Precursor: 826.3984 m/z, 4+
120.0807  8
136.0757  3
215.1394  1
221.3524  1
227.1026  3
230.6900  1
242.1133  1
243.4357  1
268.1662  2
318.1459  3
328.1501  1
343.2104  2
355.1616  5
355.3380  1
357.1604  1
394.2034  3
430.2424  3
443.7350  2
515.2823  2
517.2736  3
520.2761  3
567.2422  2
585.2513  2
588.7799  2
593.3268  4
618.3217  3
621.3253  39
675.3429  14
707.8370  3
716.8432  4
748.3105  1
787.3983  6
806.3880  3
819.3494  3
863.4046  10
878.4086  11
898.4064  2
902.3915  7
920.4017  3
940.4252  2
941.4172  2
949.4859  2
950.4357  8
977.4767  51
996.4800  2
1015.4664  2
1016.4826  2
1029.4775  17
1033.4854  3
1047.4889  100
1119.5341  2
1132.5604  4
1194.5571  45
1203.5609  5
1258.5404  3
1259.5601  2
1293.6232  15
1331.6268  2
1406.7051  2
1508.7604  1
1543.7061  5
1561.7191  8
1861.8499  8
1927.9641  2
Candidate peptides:
1. TPEPPVPC[Carbamidomethyl]VPEQTEYATIVFPSGMGTSSPAR - very high, 98%
Formula: C145H224N36O48S2 | Precursor mass error: +0.3 ppm | Explained intensity: 81% | Backbone bonds with an ion: 18 of 30 | Protein match: Programmed cell death protein 1 (PDCD1, Q15116) | Residues: 234-264 | Protein's organism: Homo sapiens | Precursor neutral mass: 3301.564 Da
Peak labels: y3 at 343.2104, y4 at 430.2424, y5 at 517.2736, y6 at 618.3217, y7 at 675.3429, y8 at 806.3880, y9 at 863.4046, y10 at 950.4357, y11 at 1047.4889, y12 at 1194.5571, y13 at 1293.6232, y14 at 1406.7051, b3 at 328.1501, b6 at 621.3253, b8 at 878.4086, b9 at 977.4767, b12 at 1331.6268, b14 at 1561.7191, y11-H2O at 1029.4775, y12-H2O^2+ at 588.7799, b14-H2O at 1543.7061, a6 at 593.3268, a9 at 949.4859, TI internal at 215.1394, PE internal at 227.1026, PSG internal at 242.1133, PEQ internal at 355.1616, VPC[Carbamidomethyl] internal at 357.1604, PEPPV internal at 520.2761, PEQTE internal at 585.2513, PEQTEY internal at 748.3105, immonium F at 120.0807, immonium Y at 136.0757

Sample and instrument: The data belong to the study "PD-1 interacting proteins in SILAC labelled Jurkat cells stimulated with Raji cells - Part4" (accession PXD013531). The biological source of the sample is Homo sapiens. Conditions of this sample: strain: Jurkat T cells with heavy-labelled Raji B cells; material: PD-1-OST affinity-purified complexes from cell lysate; extract: Strep-Tactin affinity purification. Digestion of the proteins employed trypsin. MS instrument: Orbitrap Fusion Lumos. Note that fragments of known charge are reported as if singly charged.